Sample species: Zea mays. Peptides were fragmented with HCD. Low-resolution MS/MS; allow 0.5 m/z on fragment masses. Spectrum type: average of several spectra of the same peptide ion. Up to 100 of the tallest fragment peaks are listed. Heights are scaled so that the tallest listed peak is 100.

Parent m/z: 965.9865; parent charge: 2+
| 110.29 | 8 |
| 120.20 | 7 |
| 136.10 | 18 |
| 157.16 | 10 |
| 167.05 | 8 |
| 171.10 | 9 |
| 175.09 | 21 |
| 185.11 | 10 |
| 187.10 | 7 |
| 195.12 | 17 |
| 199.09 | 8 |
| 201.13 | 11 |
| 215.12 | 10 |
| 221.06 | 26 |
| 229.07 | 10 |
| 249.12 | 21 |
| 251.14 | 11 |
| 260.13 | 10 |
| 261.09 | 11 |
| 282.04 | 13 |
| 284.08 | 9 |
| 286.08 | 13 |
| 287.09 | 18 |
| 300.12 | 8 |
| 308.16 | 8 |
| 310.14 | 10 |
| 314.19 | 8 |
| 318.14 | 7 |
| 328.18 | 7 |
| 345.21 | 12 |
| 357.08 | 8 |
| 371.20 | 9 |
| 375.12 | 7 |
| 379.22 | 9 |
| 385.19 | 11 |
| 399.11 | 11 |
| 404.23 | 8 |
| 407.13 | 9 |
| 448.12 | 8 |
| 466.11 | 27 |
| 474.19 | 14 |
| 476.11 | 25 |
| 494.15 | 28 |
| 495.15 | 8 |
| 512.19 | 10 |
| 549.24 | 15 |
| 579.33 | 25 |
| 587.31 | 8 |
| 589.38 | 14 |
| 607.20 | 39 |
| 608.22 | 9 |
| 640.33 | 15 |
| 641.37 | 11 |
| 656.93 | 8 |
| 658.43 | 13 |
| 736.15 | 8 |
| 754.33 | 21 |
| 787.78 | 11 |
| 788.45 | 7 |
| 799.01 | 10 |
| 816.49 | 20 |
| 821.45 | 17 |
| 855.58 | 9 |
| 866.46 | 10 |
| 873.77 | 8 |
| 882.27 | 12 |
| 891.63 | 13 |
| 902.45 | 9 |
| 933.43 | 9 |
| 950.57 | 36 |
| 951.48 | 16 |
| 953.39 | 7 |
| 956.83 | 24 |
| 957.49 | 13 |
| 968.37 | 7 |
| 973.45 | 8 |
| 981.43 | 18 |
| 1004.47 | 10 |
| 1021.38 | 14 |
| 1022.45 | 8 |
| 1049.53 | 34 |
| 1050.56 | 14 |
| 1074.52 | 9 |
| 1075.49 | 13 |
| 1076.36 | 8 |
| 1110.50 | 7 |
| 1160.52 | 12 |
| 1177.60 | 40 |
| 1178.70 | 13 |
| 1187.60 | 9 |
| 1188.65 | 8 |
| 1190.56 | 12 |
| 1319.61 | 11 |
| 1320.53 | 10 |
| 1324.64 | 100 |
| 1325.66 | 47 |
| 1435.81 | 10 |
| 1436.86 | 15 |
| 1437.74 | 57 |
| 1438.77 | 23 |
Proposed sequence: SPDGHLFQVEYALEAVR
Estimated confidence: 99%
Other contenders: none close
Molecular formula: C87H131N23O27
Calculated monoisotopic mass: 1929.9585 Da
Explained intensity: 59%
Bonds covered: 14 of 16
Order not shown by the fragments: S1-P2, A15-V16
Peak assignments: immonium F (120.20) | immonium Y (136.10) | a2 or y1-H2O (157.16) | b2-H2O (167.05) | y1 (175.09) | b2 (185.11) | b3-H2O (282.04) | b3 (300.12) | y3-NH3 (328.18) | y3 (345.21) | b4 (357.08) | a5 (466.11) | y4 (474.19) | b5-H2O (476.11) | b5 (494.15) | b5 isotope (495.15) | a6 (579.33) | y5 (587.31) | y10++ or b6-H2O (589.38) | b6 (607.20) | b6 isotope (608.22) | y6-H2O (640.33) | y6 (658.43) | b7 (754.33) | y14++ (816.49) | y7 (821.45) | y8-NH3 (933.43) | y8 (950.57) | y8 isotope (951.48) | a9 (953.39) | precursor-H2O++ (956.83) | b9 (981.43) | y9 (1049.53) | y9 isotope (1050.56) | b10 (1110.50) | y10-NH3 (1160.52) | y10 (1177.60) | y10 isotope (1178.70) | y11 (1324.64) | y11 isotope (1325.66) | y12 (1437.74) | y12 isotope (1438.77)